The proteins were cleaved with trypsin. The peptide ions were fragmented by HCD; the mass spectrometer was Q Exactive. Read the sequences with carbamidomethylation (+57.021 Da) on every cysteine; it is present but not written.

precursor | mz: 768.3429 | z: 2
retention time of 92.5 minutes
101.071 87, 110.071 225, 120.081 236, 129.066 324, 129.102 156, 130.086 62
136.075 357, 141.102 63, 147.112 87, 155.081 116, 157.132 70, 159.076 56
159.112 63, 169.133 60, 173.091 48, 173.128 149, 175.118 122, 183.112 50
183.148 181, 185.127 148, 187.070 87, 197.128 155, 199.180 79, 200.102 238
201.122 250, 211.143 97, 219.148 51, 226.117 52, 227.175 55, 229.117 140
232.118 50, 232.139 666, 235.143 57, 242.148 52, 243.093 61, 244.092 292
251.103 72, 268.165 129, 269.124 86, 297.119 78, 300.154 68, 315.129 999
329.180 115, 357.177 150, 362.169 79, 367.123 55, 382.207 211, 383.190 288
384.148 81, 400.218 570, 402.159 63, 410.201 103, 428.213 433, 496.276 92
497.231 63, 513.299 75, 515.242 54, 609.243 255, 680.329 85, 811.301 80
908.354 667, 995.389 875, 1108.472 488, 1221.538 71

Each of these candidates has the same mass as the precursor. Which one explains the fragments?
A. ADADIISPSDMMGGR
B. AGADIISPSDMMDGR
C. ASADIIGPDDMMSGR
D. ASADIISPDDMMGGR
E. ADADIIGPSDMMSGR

Answer: B
The matched b and y ions number 3 for A, 11 for B, 5 for C, 3 for D and 3 for E.

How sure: confident, 99%
Identified fragments:
101.071 a2+
129.066 b2+
159.076 int(AD-CO)
173.128 int(IS-CO)
175.118 y1+
183.112 int(IS-H2O)
187.070 int(AD)
199.180 int(II-CO)
200.102 b3+
201.122 int(IS)
227.175 int(II)
229.117 int(DI)
232.139 y2+
244.092 int(GAD)
297.119 b4-H2O+
300.154 int(ADI)
315.129 b4+
357.177 int(GADI)
400.218 a5+
410.201 b5-H2O+
428.213 b5+
609.243 y5+
811.301 y7+
908.354 y8+
995.389 y9+
1108.472 y10+